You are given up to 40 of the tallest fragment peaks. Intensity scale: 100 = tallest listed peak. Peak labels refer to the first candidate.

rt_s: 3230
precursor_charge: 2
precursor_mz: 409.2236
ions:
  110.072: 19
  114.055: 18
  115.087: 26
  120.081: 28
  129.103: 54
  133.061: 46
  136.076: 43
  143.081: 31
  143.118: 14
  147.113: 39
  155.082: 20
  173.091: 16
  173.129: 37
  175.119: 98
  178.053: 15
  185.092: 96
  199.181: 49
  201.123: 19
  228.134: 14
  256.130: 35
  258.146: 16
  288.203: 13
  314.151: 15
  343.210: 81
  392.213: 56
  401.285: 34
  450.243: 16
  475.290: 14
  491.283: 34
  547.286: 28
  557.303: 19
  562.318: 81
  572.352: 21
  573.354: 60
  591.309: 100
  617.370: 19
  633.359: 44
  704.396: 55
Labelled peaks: b2 185.092 | y6 562.318 | y4 392.213 | y8 704.396 | y1-18 129.103 | y7 633.359 | y1 147.113 | b3 256.130 | y5 491.283 | y2-17 201.123 | b1 114.055 | int(AVS) 258.146 | a3 228.134
Call: [Acetyl]-AAAAVSSAK [near certain, 99%]
Bonds covered: 6 of 8
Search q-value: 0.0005
Protein's organism: Homo sapiens
Measured neutral mass: 816.433 Da
Residues whose order the peaks leave open: S6-A8

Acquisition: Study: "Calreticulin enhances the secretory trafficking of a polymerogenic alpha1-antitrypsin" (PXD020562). The analysed material came from Homo sapiens. The study asks how the ER chaperone calreticulin (CRT), compared with calnexin (CNX), affects the folding, interactions and secretory trafficking of the polymer-forming alpha1-antitrypsin Z mutant (ATZ). eYFP-ATZ was transfected into Huh7.5 hepatoma cells that were CRT knockout, CNX knockout or matched control-vector wild type, and its interactome was isolated with GFP-Trap beads and analysed by label-free MS. There were three independent experiments for each knockout with its own wild type. Sample details: strain: Huh7.5; material: hepatoma cells; treatment: transfected with eYFP-ATZ; extract: GFP-Trap pull-down of eYFP-ATZ. The protease here was trypsin. The method of fragmentation was HCD.